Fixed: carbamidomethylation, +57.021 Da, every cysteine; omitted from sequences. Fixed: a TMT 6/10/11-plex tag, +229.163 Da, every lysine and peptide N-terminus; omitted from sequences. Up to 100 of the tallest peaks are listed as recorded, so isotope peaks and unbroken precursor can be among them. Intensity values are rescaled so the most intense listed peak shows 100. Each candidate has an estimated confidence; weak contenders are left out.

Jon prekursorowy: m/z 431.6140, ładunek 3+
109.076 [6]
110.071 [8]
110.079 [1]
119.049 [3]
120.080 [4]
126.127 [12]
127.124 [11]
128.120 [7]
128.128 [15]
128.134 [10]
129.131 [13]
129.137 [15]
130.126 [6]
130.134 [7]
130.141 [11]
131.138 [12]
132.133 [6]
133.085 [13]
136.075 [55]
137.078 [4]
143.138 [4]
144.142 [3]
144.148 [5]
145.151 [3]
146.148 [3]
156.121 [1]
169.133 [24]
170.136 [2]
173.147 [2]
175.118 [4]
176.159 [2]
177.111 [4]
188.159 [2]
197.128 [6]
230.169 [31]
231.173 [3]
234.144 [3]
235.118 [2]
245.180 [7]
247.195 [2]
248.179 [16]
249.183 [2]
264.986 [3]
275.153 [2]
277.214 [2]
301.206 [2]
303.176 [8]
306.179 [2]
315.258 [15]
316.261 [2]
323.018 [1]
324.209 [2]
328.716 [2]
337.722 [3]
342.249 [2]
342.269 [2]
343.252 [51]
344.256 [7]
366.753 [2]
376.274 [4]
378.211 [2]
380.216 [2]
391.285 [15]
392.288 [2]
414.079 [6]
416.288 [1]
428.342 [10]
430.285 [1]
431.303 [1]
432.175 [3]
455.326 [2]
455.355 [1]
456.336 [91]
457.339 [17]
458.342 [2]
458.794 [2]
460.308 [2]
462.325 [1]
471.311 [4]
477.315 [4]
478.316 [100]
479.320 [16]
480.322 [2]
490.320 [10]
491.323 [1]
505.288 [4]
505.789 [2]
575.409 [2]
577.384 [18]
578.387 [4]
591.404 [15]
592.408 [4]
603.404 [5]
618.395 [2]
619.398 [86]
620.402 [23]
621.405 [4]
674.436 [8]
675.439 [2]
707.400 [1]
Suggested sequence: IIYIANK
Probability correct: 85%
Could also be: n/a
PTMs: only the fixed ones; Molecular formula: C56[13C]8H107N11[15N]2O14; Calculated mass: 1291.8270 Da; Mass error: -5.2 ppm; Bond coverage: 5 of 6; Species: Mus musculus; Precursor neutral mass: 1291.820 Da
Ions assigned: 376.274 = y1 +K; 490.320 = y2 +N; 674.436 = y4 +IA; 337.722 = y4++; 343.252 = b1 +I; 456.336 = b2 +I; 619.398 = b3 +Y; 315.258 = a1; 428.342 = a2; 591.404 = a3; 136.075 = immonium Y; 230.169 = whole tag; 126.127 = tag reporter; 127.124 = tag reporter; 128.128 = tag reporter; 128.134 = tag reporter; 129.131 = tag reporter; 129.137 = tag reporter; 130.134 = tag reporter; 130.141 = tag reporter; 131.138 = tag reporter; 137.078 = immonium Y isotope; 231.173 = whole tag isotope; 316.261 = a1 isotope; 344.256 = b1 isotope; 457.339 = b2 isotope; 458.342 = b2 2nd isotope; 491.323 = y2 isotope; 592.408 = a3 isotope; 620.402 = b3 isotope; 621.405 = b3 2nd isotope; 675.439 = y4 isotope

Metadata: The sample originates from Mus musculus. Sample conditions: material: CD4+ T cell blasts; extract: streptavidin affinity purification; mixed: p110δ-AviTag vs control pull-down, unstimulated vs TCR-stimulated. Digestion enzyme: trypsin. Mass spectrometer Q Exactive Plus, fragmentation HCD.